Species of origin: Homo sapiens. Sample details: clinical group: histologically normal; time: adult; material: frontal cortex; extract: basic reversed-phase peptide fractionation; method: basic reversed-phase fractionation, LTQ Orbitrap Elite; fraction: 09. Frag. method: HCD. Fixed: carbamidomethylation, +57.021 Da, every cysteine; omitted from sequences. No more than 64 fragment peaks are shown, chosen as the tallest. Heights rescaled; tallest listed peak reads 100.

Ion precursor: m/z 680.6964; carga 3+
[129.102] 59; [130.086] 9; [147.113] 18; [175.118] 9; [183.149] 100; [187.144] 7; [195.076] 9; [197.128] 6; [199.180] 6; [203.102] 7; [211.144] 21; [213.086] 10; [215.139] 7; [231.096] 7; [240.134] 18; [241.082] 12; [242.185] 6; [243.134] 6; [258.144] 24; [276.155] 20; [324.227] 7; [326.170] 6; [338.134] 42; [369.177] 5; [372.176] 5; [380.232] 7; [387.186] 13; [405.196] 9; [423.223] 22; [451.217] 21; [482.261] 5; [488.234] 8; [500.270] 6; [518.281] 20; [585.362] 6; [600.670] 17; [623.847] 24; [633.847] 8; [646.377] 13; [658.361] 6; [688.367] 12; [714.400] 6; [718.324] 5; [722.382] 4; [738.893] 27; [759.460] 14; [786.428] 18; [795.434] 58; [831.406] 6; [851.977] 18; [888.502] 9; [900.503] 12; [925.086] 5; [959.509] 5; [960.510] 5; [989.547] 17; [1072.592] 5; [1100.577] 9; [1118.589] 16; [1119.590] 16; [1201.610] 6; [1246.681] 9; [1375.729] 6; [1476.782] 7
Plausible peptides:
1. [Gln->pyro-Glu]-QEPILTEKETELKLEEK	confident, 99%
Modified residues: cyclisation to pyroglutamate on the N-terminus | Chemical formula: C90H150N20O33 | Explained intensity: 86% | Bonds covered: 15 of 16 | Source protein: Microtubule-associated protein 2 (MAP2, P11137) | Protein's organism: Homo sapiens | Residues whose order the peaks leave open: Q1-E2
Explained peaks: 129.10 [y1-H2O]; 130.09 [y1-NH3]; 147.11 [y1]; 183.15 [int. PI-CO]; 187.14 [int. LT-CO]; 197.13 [int. LT-H2O]; 203.10 [y3++]; 211.14 [int. PI]; 213.09 [a2]; 215.14 [int. LT]; 231.10 [int. TE]; 241.08 [b2]; 242.19 [int. LK]; 243.13 [int. EL]; 258.14 [y2-H2O]; 276.16 [y2]; 324.23 [int. PIL]; 338.13 [b3]; 372.18 [int. LEE]; 380.23 [y6++]; 387.19 [y3-H2O]; 405.20 [y3]; 423.22 [a4]; 451.22 [b4]; 488.23 [int. TEKE]; 500.27 [y4-H2O]; 518.28 [y4]; 600.67 [y15+++]; 623.85 [y10++]; 646.38 [y5]; 688.37 [y11++]; 738.89 [y12++]; 759.46 [y6]; 786.43 [y13-H2O++]; 795.43 [y13++]; 851.98 [y14++]; 888.50 [y7]; 900.50 [y15++]; 989.55 [y8]; 1100.58 [y9-H2O]; 1118.59 [y9]; 1119.59 [y9 13C]; 1246.68 [y10]; 1375.73 [y11]; 1476.78 [y12]